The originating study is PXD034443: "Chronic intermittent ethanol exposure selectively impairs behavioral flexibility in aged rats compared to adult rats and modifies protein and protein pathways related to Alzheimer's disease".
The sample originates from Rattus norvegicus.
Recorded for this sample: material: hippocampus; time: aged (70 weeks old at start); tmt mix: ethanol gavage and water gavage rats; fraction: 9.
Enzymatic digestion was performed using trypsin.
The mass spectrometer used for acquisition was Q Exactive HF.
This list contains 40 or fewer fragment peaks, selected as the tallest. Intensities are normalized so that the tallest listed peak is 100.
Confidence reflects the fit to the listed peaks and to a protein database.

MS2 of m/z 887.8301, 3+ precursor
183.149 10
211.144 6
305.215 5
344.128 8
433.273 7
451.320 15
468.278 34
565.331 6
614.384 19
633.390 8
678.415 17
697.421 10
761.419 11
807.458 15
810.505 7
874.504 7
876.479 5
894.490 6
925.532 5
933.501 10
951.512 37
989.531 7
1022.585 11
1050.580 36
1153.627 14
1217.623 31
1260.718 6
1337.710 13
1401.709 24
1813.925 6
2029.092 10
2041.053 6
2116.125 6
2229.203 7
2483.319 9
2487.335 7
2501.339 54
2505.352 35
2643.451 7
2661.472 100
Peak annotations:
451.32	y_1
2029.09	y_16
2116.13	y_17
2229.20	y_18
433.27	b_1
633.39	b_3
1813.93	b_14
2041.05	b_16
2661.47	prec
305.22	tag ion
Assignment: (tmtpro)-QLSPESLGTLQFGELNLGK(tmtpro) and a sodium ion in place of a proton (+21.982 Da), position not fixed by the fragments - 30%